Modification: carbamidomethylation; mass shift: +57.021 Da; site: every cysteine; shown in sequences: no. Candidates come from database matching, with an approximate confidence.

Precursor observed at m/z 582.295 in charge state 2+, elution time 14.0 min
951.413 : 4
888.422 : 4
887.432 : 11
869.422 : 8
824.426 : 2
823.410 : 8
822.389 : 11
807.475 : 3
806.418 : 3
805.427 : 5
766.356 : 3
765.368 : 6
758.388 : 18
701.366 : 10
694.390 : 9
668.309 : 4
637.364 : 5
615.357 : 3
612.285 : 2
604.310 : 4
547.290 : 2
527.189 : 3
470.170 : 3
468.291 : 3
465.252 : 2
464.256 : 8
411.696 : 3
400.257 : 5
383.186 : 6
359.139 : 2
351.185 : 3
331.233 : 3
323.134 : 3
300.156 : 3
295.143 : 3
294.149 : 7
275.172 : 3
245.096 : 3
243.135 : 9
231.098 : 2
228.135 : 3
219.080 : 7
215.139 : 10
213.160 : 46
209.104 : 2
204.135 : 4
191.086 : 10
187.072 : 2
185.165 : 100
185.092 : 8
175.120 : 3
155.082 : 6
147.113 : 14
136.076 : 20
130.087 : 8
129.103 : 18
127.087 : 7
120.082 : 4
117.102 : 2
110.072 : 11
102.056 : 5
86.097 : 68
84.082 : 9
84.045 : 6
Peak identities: 147.113: y1 | 294.149: y2 | 464.256: y4 | 668.309: y6 | 765.368: y7 | 383.186: y7^2 | 822.389: y8 | 411.696: y8^2 | 213.160: b2 | 129.103: y1-18 | 130.087: y1-17 | 400.257: y4-64 | 547.290: y5-64 | 604.310: y6-64 | 701.366: y7-64 | 351.185: y7-64^2 | 758.388: y8-64 | 887.432: y9-64 | 185.165: a2 | 127.087: int(GP-28) | 155.082: int(GP) | 187.072: int(EG) | 215.139: int(LE-28) | 243.135: int(LE) | 300.156: int(LEG) | 359.139: int(GPGM(ox)) | 84.045: imm. E-18 | 84.082: imm. K-17 | 86.097: imm. L/I | 102.056: imm. E
Putative peptide: VLEGPGM(ox)GLM(ox)K [99%]
Share of listed intensity explained: 72%; Cleavages seen: 7 of 10; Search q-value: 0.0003; Species: Nitrospira moscoviensis; Neutral mass: 1162.575 Da; Order not fixed by the main ion series: V1-L2, G6-M7, G8-L9

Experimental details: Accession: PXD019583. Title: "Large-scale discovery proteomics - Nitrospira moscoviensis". The sample was sourced from Nitrospira moscoviensis. The sample: strain: M-1; genome: NZ_CP011801.1; material: cells; medium: NOB mineral salts medium with nitrite; setting: membrane bioreactor, steady state; extract: membrane protein fraction (DDM solubilised). Digestion protease: trypsin. Acquired on Q Exactive.